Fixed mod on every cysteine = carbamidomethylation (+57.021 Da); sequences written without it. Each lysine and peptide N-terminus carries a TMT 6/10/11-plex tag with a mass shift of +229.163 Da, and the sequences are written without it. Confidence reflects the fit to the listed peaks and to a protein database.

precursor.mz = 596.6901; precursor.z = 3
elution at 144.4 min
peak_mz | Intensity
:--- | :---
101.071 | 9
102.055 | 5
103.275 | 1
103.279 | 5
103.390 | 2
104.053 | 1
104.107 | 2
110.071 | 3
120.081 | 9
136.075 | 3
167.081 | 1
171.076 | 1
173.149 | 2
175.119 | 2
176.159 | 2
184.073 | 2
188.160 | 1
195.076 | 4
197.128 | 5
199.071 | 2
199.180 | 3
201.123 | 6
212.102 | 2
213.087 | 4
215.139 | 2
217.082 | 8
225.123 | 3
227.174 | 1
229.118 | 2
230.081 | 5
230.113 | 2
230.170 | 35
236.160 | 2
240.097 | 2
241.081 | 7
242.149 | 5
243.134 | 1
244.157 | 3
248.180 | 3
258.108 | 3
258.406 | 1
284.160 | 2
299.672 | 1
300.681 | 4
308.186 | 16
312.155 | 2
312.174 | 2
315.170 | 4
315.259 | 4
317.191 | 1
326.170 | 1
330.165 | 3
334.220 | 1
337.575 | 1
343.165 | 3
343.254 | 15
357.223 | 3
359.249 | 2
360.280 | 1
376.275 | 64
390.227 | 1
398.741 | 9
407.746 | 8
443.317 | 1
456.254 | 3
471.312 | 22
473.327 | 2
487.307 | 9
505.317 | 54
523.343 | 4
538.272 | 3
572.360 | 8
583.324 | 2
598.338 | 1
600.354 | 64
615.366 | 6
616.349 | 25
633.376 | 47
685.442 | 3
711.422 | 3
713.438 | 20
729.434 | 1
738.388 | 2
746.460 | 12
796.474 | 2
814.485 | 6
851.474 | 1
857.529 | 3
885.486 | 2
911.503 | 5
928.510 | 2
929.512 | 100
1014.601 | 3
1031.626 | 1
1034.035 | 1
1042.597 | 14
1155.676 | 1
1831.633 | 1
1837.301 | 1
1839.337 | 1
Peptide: LQELTDLLQEK
Match probability: 99%
Also possible: none found
PTMs: only the fixed ones
Share of listed intensity explained: 81%
Protein: E3 ubiquitin-protein ligase BRE1A (Rnf20, Q5DTM8)
Stretches of unproven order: none
Peak labels: 101.071 [immonium Q]; 102.055 [immonium E]; 197.128 [internal-LT-H2O]; 199.071 [internal-TD-H2O]; 199.180 [internal-LL-CO]; 201.123 [internal-DL-CO]; 215.139 [internal-LT]; 217.082 [internal-TD]; 225.123 [internal-EL-H2O]; 227.174 [internal-LL]; 229.118 [internal-DL]; 230.113 [internal-QE-CO]; 230.170 [cleaved tag]; 240.097 [internal-QE-H2O]; 242.149 [internal-LQ]; 243.134 [internal-EL]; 244.157 [y2-H2O++]; 258.108 [internal-QE]; 308.186 [y3-H2O++]; 312.155 [internal-LTD-H2O]; 315.259 [a1]; 317.191 [y3++]; 330.165 [internal-LTD]; 343.254 [b1]; 359.249 [y1-NH3]; 376.275 [y1]; 443.317 [a2]; 471.312 [b2]; 487.307 [y2-H2O]; 505.317 [y2]; 572.360 [a3]; 583.324 [b3-NH3]; 600.354 [b3]; 615.366 [y3-H2O]; 616.349 [y3-NH3]; 633.376 [y3]; 685.442 [a4]; 713.438 [b4]; 729.434 [y4-NH3]; 746.460 [y4]; 796.474 [b5-H2O]; 814.485 [b5]; 911.503 [b6-H2O]; 929.512 [b6]; 1014.601 [a7]; 1042.597 [b7]; 1155.676 [b8]

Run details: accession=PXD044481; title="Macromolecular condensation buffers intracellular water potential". The sample is from Mus musculus. Experimental condition: material: primary lung fibroblasts; tmt channels: control, hypoosmotic, hyperosmotic, low temperature, high temperature (duplicates) mixed in one run. Proteins were subjected to digestion with trypsin. Fragmentation: HCD; instrument: Q Exactive.